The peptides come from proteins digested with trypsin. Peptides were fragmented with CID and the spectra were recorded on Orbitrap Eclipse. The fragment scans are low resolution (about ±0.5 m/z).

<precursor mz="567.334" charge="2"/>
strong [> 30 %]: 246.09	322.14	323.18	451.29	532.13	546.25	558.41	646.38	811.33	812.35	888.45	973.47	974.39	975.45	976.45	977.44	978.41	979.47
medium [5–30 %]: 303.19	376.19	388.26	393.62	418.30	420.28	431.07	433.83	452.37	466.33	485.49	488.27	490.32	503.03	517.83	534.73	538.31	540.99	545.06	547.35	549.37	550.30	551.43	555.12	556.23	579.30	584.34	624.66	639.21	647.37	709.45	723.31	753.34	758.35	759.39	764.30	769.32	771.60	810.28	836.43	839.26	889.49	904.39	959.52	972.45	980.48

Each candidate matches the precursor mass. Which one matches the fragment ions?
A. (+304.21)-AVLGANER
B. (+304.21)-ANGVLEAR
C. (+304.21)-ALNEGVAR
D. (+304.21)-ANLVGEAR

B, that is, (+304.21)-ANGVLEAR.

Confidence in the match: 0.99
Explained peaks:
b6 888.45
parent-18^2+ 558.41
y2 246.09
y6^2+ 323.18
b4 646.38
b5 759.39
b6 iso1 889.49
y7 758.35
b7 959.52
b1 376.19
b2 490.32
y4 488.27